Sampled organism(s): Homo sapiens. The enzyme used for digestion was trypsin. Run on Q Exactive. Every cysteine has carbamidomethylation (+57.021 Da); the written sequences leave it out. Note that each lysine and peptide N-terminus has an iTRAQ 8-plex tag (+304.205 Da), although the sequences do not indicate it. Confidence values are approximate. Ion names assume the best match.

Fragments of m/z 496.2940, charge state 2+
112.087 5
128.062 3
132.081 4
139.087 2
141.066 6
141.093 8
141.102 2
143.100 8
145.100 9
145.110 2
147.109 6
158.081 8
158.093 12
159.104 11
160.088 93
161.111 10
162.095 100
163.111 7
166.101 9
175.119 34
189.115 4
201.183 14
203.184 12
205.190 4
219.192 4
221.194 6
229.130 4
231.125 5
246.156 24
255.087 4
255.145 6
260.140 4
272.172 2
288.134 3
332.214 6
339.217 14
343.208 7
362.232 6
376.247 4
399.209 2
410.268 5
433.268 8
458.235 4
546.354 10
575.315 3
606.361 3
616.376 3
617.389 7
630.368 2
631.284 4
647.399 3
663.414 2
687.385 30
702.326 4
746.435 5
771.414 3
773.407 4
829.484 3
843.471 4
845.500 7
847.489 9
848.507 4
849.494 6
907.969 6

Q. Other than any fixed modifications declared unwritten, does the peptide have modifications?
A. No, nothing to report.

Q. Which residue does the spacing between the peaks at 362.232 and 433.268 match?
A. Between the peaks lies a gap of 71.036, matching alanine (A), for which the residue mass is 71.037.

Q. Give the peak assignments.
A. 175.119 is y1 | 246.156 is y2 | 630.368 is y6 | 362.232 is b1 | 433.268 is b2 | 546.354 is b3 | 617.389 is b4 | 746.435 is b5 | 158.093 is y1-NH3 | 229.130 is y2-NH3 | 112.087 is R-NH3 immonium

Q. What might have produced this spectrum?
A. GALAEAR (prob. 98%)

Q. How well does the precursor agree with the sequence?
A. -3.1 ppm, based on a calculated m/z of 496.2955.

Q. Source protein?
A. Vinculin (VCL, P18206), residues 410 to 416.

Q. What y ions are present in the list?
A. y1, y2 and y6.